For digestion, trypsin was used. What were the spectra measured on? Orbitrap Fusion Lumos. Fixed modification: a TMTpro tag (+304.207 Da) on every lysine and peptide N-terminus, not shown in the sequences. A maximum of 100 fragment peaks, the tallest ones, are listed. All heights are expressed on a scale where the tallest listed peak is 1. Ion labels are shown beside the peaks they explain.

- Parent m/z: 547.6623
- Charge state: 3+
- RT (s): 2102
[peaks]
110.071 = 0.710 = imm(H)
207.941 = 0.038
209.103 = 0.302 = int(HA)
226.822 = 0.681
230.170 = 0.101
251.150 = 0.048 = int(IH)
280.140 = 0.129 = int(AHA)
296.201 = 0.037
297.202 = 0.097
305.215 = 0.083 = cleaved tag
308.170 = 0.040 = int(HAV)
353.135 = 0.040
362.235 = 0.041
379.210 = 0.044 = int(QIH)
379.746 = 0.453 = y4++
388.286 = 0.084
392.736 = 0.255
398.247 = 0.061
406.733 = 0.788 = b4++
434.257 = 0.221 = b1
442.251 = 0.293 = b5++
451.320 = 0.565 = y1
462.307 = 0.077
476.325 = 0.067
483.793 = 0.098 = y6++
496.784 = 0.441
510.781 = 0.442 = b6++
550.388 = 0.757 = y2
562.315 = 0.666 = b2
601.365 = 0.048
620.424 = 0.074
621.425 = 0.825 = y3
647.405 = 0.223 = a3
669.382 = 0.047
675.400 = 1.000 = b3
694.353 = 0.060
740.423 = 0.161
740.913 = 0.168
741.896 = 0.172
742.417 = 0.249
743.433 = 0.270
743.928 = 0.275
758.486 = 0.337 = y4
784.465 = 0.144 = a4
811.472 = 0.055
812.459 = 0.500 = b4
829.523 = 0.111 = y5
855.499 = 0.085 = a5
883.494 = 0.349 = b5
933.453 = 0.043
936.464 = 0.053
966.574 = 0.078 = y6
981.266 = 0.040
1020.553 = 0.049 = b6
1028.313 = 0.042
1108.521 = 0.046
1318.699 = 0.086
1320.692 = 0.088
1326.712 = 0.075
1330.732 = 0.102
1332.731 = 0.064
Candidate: EQIHAHAVK, very high
PTMs: only the fixed ones
Calculated mass: 1639.9655 Da
Precursor mass error: -0.3 ppm
Share of listed intensity explained: 69%
Backbone bonds with an ion: 8 of 8
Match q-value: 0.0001
Order not fixed by the main ion series: none